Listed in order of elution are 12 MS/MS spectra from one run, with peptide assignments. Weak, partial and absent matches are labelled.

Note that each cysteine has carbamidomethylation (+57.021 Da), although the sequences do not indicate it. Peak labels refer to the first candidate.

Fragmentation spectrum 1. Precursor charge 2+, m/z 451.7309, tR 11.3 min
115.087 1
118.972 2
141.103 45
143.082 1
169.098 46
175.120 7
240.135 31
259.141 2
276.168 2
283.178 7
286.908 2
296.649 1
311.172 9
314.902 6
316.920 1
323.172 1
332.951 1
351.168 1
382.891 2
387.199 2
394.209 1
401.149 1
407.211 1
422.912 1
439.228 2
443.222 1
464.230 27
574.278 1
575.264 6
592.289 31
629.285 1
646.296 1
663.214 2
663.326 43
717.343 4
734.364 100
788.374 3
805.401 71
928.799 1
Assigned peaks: {"internal AA-CO": 115.09, "a2": 141.10, "internal AA": 143.08, "b2": 169.10, "y1": 175.12, "b3": 240.14, "y2-NH3": 259.14, "y2": 276.17, "a4": 283.18, "y5++": 296.65, "b4": 311.17, "y3": 407.21, "b5": 439.23, "precursor-NH3++": 443.22, "y4": 464.23, "y5-H2O": 574.28, "y5-NH3": 575.26, "y5": 592.29, "y6-NH3": 646.30, "y6": 663.33, "y7-NH3": 717.34, "y7": 734.36, "y8-NH3": 788.37, "y8": 805.40}
Proposed peptides: {"PAAAQGMTR": 0.99}
Mods: none | Precursor mass error: +3.6 ppm | Share of listed intensity explained: 95% | Bond coverage: 8 of 8

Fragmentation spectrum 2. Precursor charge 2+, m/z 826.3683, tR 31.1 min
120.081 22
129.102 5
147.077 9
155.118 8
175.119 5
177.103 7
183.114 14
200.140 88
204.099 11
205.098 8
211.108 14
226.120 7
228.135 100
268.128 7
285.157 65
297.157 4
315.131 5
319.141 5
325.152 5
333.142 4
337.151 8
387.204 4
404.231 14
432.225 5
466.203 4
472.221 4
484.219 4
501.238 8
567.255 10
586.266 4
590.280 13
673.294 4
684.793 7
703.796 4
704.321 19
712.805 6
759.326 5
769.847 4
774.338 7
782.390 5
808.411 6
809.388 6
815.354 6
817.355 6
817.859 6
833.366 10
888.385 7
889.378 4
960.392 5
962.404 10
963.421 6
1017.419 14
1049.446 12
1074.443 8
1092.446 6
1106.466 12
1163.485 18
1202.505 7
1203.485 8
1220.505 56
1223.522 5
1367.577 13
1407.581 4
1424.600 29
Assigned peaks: {"imm. F": 120.08, "y2": 147.08, "internal GF-CO": 177.10, "a2": 200.14, "y3": 204.10, "internal GF": 205.10, "b2-NH3": 211.11, "b2": 228.14, "b3-NH3": 268.13, "b3": 285.16, "y4-H2O": 315.13, "internal GFGG": 319.14, "y4": 333.14, "a4": 404.23, "b4": 432.23, "b5-NH3": 472.22, "b7-NH3": 586.27, "y6": 590.28, "b8-NH3": 673.29, "y15-H2O++": 703.80, "y7": 704.32, "y15++": 712.81, "y8-H2O": 815.35, "precursor-H2O++": 817.36, "precursor-NH3++": 817.86, "y8": 833.37, "y9": 962.40, "y10": 1049.45, "y11": 1106.47, "y12": 1163.49, "y13-H2O": 1202.51, "y13-NH3": 1203.49, "y13": 1220.51, "y14": 1367.58, "y15-NH3": 1407.58, "y15": 1424.60}
Proposed peptides: {"NLGFGGGSEENKEEGGA": 0.99}
Mods: none | Precursor mass error: +6.0 ppm | Share of listed intensity explained: 77% | Bond coverage: 13 of 16

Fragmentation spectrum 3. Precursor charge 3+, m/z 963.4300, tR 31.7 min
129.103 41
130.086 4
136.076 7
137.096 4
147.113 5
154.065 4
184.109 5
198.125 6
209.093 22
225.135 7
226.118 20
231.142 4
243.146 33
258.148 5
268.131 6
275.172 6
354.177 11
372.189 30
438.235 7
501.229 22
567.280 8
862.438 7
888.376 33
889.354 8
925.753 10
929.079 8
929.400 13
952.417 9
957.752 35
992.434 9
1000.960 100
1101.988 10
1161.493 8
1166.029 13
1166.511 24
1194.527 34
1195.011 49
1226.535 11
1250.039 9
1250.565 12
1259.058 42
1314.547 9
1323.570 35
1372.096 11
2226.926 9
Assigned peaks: {"y1-H2O": 129.10, "y1-NH3": 130.09, "imm. Y": 136.08, "y1": 147.11, "b2-H2O": 225.14, "b2-NH3": 226.12, "b2": 243.15, "y2-NH3": 258.15, "y2": 275.17, "b3-H2O": 354.18, "b3": 372.19, "y3": 438.24, "b4": 501.23, "y4": 567.28, "b9": 888.38, "y16++": 952.42, "precursor-NH3+++": 957.75, "y17-NH3++": 992.43, "y17++": 1000.96, "y19++": 1101.99, "b22++": 1161.49, "y21++": 1166.03, "y22++": 1194.53, "y23-H2O++": 1250.04, "y23++": 1259.06, "y24-H2O++": 1314.55, "y24++": 1323.57}
Proposed peptides: {"NKEEGGASDPAAAQGMTREEYEEYQK": 0.90}
Mods: none | Precursor mass error: +4.0 ppm | Share of listed intensity explained: 72% | Bond coverage: 11 of 25

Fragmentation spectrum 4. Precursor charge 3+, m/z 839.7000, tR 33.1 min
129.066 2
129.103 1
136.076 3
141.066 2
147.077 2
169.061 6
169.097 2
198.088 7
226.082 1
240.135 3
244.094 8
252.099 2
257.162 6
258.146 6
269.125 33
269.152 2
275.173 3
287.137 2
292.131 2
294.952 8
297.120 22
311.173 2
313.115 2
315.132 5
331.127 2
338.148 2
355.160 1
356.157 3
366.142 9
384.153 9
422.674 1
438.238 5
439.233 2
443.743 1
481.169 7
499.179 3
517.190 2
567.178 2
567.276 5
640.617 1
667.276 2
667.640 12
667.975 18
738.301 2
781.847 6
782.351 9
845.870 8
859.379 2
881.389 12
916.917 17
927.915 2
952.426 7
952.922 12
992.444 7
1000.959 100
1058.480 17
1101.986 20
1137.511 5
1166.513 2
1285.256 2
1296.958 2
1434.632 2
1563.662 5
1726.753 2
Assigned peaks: {"internal GA": 129.07, "y1-H2O": 129.10, "imm. Y": 136.08, "b2-H2O": 169.06, "internal PA": 169.10, "b3-H2O": 226.08, "internal PAA": 240.14, "b3": 244.09, "y2-H2O": 257.16, "y2-NH3": 258.15, "y2": 275.17, "a4": 287.14, "internal YQ": 292.13, "b4-H2O": 297.12, "internal PAAA": 311.17, "b4": 315.13, "internal GASD": 331.13, "b5-H2O": 384.15, "y3": 438.24, "internal PAAAQ": 439.23, "b6-H2O": 499.18, "b6": 517.19, "y4": 567.28, "b8-H2O": 667.28, "b9-H2O": 738.30, "y12++": 781.85, "y12++ M+1": 782.35, "y13++": 845.87, "y6": 859.38, "y14++": 881.39, "y15++": 916.92, "y16++": 952.43, "y16++ M+1": 952.92, "y17-NH3++": 992.44, "y17++": 1000.96, "y18++": 1058.48, "y19++": 1101.99, "y20++": 1137.51}
Proposed peptides: {"EGGASDPAAAQGMTREEYEEYQK": 0.99}
Mods: none | Precursor mass error: +0.8 ppm | Share of listed intensity explained: 71% | Bond coverage: 13 of 22

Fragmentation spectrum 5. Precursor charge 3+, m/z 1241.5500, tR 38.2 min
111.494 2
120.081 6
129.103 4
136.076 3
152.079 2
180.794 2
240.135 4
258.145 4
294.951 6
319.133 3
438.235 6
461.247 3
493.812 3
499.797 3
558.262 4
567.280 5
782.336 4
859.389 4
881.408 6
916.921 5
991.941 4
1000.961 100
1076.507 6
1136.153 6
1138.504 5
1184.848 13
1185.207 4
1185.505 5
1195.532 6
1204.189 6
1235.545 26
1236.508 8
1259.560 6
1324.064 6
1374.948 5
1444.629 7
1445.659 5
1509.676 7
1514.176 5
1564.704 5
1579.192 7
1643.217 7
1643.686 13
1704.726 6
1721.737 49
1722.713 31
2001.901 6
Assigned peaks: {"imm. F": 120.08, "y1-H2O": 129.10, "imm. Y": 136.08, "internal PAA": 240.14, "y2-NH3": 258.15, "y3": 438.24, "y4": 567.28, "y6": 859.39, "y15++": 916.92, "y17++": 1000.96, "b11": 1076.51, "precursor-NH3+++": 1235.55, "b18": 1721.74}
Proposed peptides: {"LGFGGGSEENKEEGGASDPAAAQGMTREEYEEYQK at M+1": 0.50, "LGFGGGSEEN[+0.9840]KEEGGASDPAAAQGMTREEYEEYQK": 0.10}

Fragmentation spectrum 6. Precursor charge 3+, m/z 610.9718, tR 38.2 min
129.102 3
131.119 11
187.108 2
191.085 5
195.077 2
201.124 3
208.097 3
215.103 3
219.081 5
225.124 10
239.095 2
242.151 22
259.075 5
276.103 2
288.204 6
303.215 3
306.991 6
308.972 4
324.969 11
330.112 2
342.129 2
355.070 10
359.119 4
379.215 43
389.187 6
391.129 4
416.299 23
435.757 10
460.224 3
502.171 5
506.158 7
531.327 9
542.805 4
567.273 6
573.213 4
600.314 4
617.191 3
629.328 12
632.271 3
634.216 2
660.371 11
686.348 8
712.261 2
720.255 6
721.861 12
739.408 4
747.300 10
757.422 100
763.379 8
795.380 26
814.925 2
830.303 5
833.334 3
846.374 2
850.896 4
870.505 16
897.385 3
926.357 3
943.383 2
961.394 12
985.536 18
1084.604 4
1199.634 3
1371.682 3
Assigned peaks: {"y1-H2O": 129.10, "internal DV-CO": 187.11, "internal M[+15.9949]A-CO": 191.09, "internal DV": 215.10, "internal M[+15.9949]A": 219.08, "b2-NH3": 225.12, "b2": 242.15, "internal QM[+15.9949]": 276.10, "y2": 303.22, "internal PED": 342.13, "internal AGDD": 359.12, "y6++": 379.22, "b3": 389.19, "internal M[+15.9949]AGD": 391.13, "y3": 416.30, "y7++": 435.76, "b4": 460.22, "y4": 531.33, "y9++": 542.81, "y10++": 600.31, "b6": 632.27, "y5": 660.37, "y12++": 686.35, "y13++": 721.86, "y6-H2O": 739.41, "b7": 747.30, "y6": 757.42, "y14-CH4SO++": 763.38, "y14++": 795.38, "b8": 846.37, "y15-NH3++": 850.90, "y7": 870.51, "b9-H2O": 943.38, "b9": 961.39, "y8": 985.54, "y9": 1084.60, "y10": 1199.63, "y12": 1371.68}
Proposed peptides: {"IQM[+15.9949]AGDDVDLPEDLRK": 0.99}
Mods: oxidation on M3 | Precursor mass error: +5.8 ppm | Share of listed intensity explained: 76% | Bond coverage: 12 of 15

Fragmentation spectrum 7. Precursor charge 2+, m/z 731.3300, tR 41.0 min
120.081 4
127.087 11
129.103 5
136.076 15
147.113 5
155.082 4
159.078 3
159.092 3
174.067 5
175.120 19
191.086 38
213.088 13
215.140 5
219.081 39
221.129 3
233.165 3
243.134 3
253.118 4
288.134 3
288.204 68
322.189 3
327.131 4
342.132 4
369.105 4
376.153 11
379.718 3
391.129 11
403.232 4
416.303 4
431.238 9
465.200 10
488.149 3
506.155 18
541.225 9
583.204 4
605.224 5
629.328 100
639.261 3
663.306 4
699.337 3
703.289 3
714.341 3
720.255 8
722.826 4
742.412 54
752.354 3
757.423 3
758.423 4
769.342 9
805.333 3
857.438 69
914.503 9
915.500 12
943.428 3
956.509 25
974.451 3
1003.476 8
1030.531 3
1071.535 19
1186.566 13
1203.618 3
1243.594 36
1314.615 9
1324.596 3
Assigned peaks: {"b2-CH4SO": 155.08, "y1": 175.12, "a2": 191.09, "b2": 219.08, "y2": 288.20, "b4-CH4SO": 327.13, "internal PED": 342.13, "b4": 391.13, "y3": 403.23, "b5-H2O": 488.15, "b5": 506.16, "b6-CH4SO": 541.23, "b6": 605.22, "y5": 629.33, "precursor-CH4SO++": 699.34, "b7": 720.26, "precursor-NH3++": 722.83, "y6": 742.41, "b8-CH4SO": 769.34, "y7": 857.44, "y8": 956.51, "y9": 1071.54, "y10": 1186.57, "y11": 1243.59, "y12": 1314.62}
Proposed peptides: {"M[+15.9949]AGDDVDLPEDLR": 0.99}
Mods: oxidation on M1 | Precursor mass error: +0.1 ppm | Share of listed intensity explained: 74% | Bond coverage: 11 of 12

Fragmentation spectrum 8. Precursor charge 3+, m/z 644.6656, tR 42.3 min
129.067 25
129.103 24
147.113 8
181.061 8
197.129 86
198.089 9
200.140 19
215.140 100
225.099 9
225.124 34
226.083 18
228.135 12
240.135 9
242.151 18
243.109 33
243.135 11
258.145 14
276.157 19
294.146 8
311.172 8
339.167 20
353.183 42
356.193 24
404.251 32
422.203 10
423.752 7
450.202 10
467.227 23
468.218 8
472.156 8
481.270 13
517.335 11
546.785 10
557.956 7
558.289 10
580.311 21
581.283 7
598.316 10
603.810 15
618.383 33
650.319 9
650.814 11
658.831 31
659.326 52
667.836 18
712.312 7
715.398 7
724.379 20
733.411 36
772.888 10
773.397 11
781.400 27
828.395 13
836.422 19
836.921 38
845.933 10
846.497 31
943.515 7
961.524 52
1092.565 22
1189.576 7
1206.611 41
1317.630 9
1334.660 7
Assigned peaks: {"y1-H2O": 129.10, "y1": 147.11, "internal NL-CO": 200.14, "a2": 215.14, "b2-H2O": 225.12, "internal NL": 228.14, "internal IQ": 242.15, "internal QN": 243.11, "b2": 243.14, "y2-H2O": 258.15, "y2": 276.16, "b3-H2O": 353.18, "internal IQN": 356.19, "y3": 404.25, "y7++": 423.75, "b4-H2O": 467.23, "y8++": 481.27, "y4": 517.34, "y9++": 546.79, "b5-H2O": 580.31, "b5": 598.32, "y10++": 603.81, "y5": 618.38, "y11-H2O++": 658.83, "y11-NH3++": 659.33, "y11++": 667.84, "y6-H2O": 715.40, "y12++": 724.38, "y6": 733.41, "y13-NH3++": 772.89, "y13++": 781.40, "y14-H2O++": 836.42, "y14-NH3++": 836.92, "y7": 846.50, "y8-H2O": 943.52, "y8": 961.52, "y9": 1092.57, "y10-NH3": 1189.58, "y10": 1206.61, "y11-NH3": 1317.63, "y11": 1334.66}
Proposed peptides: {"Q[+0.9840]IQNLQNMDLDTIKEK": 0.65, "QIQ[+0.9840]NLQNMDLDTIKEK": 0.30}

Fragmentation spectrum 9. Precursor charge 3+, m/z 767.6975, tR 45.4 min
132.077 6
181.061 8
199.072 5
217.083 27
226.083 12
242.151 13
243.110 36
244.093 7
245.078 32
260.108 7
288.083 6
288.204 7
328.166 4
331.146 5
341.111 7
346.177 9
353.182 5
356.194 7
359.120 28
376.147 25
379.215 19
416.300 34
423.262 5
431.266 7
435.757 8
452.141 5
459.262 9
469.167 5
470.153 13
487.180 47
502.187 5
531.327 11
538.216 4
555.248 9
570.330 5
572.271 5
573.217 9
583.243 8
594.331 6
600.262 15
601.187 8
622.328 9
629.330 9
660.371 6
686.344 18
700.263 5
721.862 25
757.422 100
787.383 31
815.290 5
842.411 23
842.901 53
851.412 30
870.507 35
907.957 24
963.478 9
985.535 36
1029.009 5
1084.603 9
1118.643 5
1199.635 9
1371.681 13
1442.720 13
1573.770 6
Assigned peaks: {"a2": 217.08, "internal EN-H2O": 226.08, "internal QI": 242.15, "internal NQ": 243.11, "internal EN": 244.09, "b2": 245.08, "internal QM": 260.11, "internal GDD": 288.08, "internal QMA": 331.15, "b3-H2O": 341.11, "internal NQI": 356.19, "b3": 359.12, "y6++": 379.22, "y3": 416.30, "y7++": 435.76, "b4-H2O": 469.17, "b4-NH3": 470.15, "b4": 487.18, "y4": 531.33, "a5": 572.27, "b5-NH3": 583.24, "b5": 600.26, "y5": 660.37, "y12++": 686.34, "y13++": 721.86, "y6": 757.42, "y14++": 787.38, "y15-H2O++": 842.41, "y15-NH3++": 842.90, "y15++": 851.41, "y7": 870.51, "y16++": 907.96, "y17-NH3++": 963.48, "y8": 985.54, "y18++": 1029.01, "y9": 1084.60, "y10": 1199.64, "y12": 1371.68, "y13": 1442.72, "y14": 1573.77}
Proposed peptides: {"DENQIQMAGDDVDLPEDLRK": 0.99}
Mods: none | Precursor mass error: +5.0 ppm | Share of listed intensity explained: 82% | Bond coverage: 15 of 19

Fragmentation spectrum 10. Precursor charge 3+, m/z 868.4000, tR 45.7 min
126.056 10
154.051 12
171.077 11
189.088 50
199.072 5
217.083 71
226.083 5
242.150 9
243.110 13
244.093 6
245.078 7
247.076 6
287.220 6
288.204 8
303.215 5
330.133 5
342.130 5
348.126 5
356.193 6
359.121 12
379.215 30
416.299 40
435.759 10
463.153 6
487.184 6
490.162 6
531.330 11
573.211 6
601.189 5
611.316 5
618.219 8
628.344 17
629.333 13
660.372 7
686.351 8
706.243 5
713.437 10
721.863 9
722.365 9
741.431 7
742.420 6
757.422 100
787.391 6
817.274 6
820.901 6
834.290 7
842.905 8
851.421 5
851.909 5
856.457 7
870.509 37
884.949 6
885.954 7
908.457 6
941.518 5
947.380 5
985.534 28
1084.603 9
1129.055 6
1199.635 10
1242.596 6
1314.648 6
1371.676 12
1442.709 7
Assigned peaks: {"internal DE-CO": 217.08, "internal EN-H2O": 226.08, "internal QI": 242.15, "internal NQ": 243.11, "internal EN": 244.09, "internal DE": 245.08, "internal MD": 247.08, "y2": 303.22, "internal DDV": 330.13, "internal PED": 342.13, "internal NQI": 356.19, "internal DEN": 359.12, "y6++": 379.22, "y3": 416.30, "y7++": 435.76, "internal MDEN": 490.16, "y4": 531.33, "internal PEDLR": 611.32, "y5": 660.37, "y12++": 686.35, "y13++": 721.86, "y13++ M+1": 722.37, "y6": 757.42, "y14++": 787.39, "y15-NH3++": 842.91, "y15++": 851.42, "y7": 870.51, "y8": 985.53, "y9": 1084.60, "y10": 1199.64, "y11": 1314.65, "y12": 1371.68, "y13": 1442.71}
Proposed peptides: {"[+42.0106]-EMDENQIQMAGDDVDLPEDLRK": 0.90}
Mods: acetylation on the N-terminus | Precursor mass error: +9.8 ppm | Share of listed intensity explained: 66% | Bond coverage: 14 of 21

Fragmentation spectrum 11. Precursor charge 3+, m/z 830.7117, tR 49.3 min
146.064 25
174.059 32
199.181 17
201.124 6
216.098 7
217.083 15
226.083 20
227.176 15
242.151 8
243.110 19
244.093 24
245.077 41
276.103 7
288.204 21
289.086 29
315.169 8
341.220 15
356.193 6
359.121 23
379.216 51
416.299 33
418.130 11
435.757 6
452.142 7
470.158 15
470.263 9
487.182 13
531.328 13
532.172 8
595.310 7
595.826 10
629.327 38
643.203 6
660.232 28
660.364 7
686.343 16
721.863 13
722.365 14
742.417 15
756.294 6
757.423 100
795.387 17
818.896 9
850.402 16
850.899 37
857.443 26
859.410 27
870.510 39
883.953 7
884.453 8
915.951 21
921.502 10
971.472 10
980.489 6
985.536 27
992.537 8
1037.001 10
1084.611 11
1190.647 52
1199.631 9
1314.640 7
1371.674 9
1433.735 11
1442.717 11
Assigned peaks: {"a1": 146.06, "b1": 174.06, "internal EN-CO": 216.10, "internal DE-CO": 217.08, "internal EN-H2O": 226.08, "internal QI": 242.15, "internal NQ": 243.11, "internal EN": 244.09, "internal DE": 245.08, "internal QM[+15.9949]": 276.10, "b2": 289.09, "internal NQI": 356.19, "internal DEN": 359.12, "y6++": 379.22, "y3": 416.30, "b3": 418.13, "y7++": 435.76, "internal DENQ": 487.18, "y4": 531.33, "b4": 532.17, "b5-NH3": 643.20, "b5": 660.23, "y5": 660.36, "y12++": 686.34, "y13++": 721.86, "y13++ M+1": 722.37, "b6-NH3": 756.29, "y6": 757.42, "y14++": 795.39, "y15-H2O++": 850.40, "y15-NH3++": 850.90, "y15++": 859.41, "y7": 870.51, "y16-CH4SO++": 883.95, "y16-CH4SO++ M+1": 884.45, "y16++": 915.95, "y17-NH3++": 971.47, "y8": 985.54, "y18++": 1037.00, "y9": 1084.61, "y10": 1199.63, "y12": 1371.67, "y13": 1442.72}
Proposed peptides: {"[+42.0106]-MDENQIQM[+15.9949]AGDDVDLPEDLRK": 0.99}
Mods: acetylation on the N-terminus and oxidation on M8 | Precursor mass error: +3.3 ppm | Share of listed intensity explained: 73% | Bond coverage: 17 of 20

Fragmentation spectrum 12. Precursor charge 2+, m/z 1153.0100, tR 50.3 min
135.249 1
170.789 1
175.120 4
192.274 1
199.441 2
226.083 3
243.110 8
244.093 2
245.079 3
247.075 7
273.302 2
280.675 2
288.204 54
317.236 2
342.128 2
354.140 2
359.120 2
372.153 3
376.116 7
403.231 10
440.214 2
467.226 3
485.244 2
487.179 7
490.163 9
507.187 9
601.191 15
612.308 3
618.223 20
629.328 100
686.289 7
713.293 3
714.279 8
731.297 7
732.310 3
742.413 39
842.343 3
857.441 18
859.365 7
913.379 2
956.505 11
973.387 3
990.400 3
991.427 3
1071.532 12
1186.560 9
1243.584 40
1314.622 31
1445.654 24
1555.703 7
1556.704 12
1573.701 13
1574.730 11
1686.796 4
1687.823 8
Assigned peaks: {"y1": 175.12, "internal EN-H2O": 226.08, "internal NQ": 243.11, "internal EN": 244.09, "internal DE": 245.08, "b2": 247.08, "y2": 288.20, "internal PED": 342.13, "internal ENQ-H2O": 354.14, "internal DEN": 359.12, "internal ENQ": 372.15, "b3": 376.12, "y3": 403.23, "internal DENQ": 487.18, "b4": 490.16, "b5-NH3": 601.19, "y5-NH3": 612.31, "b5": 618.22, "y5": 629.33, "b6-H2O": 713.29, "b6-NH3": 714.28, "b6": 731.30, "y6": 742.41, "b7-NH3": 842.34, "y7": 857.44, "b7": 859.37, "y8": 956.51, "b8-NH3": 973.39, "b8": 990.40, "y9": 1071.53, "y10": 1186.56, "y11": 1243.58, "y12": 1314.62, "y13": 1445.65, "y14-H2O": 1555.70, "y14-NH3": 1556.70, "y14": 1573.70, "y15": 1686.80}
Proposed peptides: {"MDENQIQMAGDDVDLPEDLR at M+1": 0.90}
Mods: none | Share of listed intensity explained: 90% | Bond coverage: 17 of 19

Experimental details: Sampled organism(s): Homo sapiens. Ions fragmented via HCD.